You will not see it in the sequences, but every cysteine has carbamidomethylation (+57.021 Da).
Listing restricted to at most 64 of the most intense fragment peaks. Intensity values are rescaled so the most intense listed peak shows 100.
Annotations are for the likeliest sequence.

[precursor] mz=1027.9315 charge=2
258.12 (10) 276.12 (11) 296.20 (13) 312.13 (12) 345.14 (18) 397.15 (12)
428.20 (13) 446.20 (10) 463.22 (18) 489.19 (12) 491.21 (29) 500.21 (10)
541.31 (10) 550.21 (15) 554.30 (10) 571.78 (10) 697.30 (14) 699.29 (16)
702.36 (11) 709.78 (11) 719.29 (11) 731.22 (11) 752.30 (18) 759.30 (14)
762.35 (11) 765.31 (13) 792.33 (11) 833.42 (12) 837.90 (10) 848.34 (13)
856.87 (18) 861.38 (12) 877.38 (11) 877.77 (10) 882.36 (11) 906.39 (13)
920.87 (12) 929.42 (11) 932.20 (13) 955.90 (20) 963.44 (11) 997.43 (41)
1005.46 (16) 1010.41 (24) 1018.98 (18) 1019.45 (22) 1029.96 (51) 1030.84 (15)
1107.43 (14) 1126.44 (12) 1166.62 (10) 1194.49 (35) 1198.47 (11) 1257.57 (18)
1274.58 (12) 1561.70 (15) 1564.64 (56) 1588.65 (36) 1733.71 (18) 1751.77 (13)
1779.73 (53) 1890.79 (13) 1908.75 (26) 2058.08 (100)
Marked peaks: -
Best hit: not identified
Measured neutral mass: 2053.848 Da

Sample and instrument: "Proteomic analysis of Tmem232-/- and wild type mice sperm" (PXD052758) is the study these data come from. The material is from Mus musculus. Experimental condition: material: sperm from caudal epididymis; time: 8 weeks old; multiplexed genotypes: Tmem232 knockout and wild type. Protein digestion was performed with trypsin. MS/MS acquired on timsTOF Pro. Fragments with a clear isotope pattern were recalculated as singly charged ions.